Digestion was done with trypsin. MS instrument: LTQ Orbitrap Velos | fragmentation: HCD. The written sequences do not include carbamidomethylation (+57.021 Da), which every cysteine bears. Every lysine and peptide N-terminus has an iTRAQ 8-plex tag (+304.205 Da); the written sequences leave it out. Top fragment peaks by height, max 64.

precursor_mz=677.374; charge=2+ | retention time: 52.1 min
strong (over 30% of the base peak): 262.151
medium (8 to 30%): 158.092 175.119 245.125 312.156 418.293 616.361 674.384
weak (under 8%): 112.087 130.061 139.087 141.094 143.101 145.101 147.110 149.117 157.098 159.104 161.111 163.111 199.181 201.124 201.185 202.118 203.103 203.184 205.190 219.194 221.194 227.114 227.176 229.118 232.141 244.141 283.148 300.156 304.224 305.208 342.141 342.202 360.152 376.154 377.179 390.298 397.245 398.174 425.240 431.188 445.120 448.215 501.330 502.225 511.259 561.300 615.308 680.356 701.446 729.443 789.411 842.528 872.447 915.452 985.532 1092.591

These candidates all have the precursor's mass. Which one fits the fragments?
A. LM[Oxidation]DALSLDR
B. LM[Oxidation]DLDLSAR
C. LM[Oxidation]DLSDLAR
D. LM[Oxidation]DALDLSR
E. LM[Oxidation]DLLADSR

LM[Oxidation]DLLADSR, labeled E. For the b and y ions, the match counts are 5 for A, 6 for B, 6 for C, 7 for D and 10 for E.

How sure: probable
Annotation: 175.12 y1, 262.15 y2, 377.18 y3, 448.22 y4, 561.30 y5, 674.38 y6, 789.41 y7, 418.29 b1, 680.36 b3, 1092.59 b7, 158.09 y1-NH3, 244.14 y2-H2O, 245.13 y2-NH3, 360.15 y3-NH3, 431.19 y4-NH3, 872.45 y8-CH4SO, 501.33 b2-CH4SO, 616.36 b3-CH4SO, 729.44 b4-CH4SO, 842.53 b5-CH4SO, 390.30 a1, 199.18 internal LL-CO, 201.12 internal DL-CO, 227.18 internal LL, 229.12 internal DL, 300.16 internal LAD, 342.20 internal DLL, 376.15 internal M[Oxidation]DL, 112.09 immonium R-NH3, 305.21 tag ion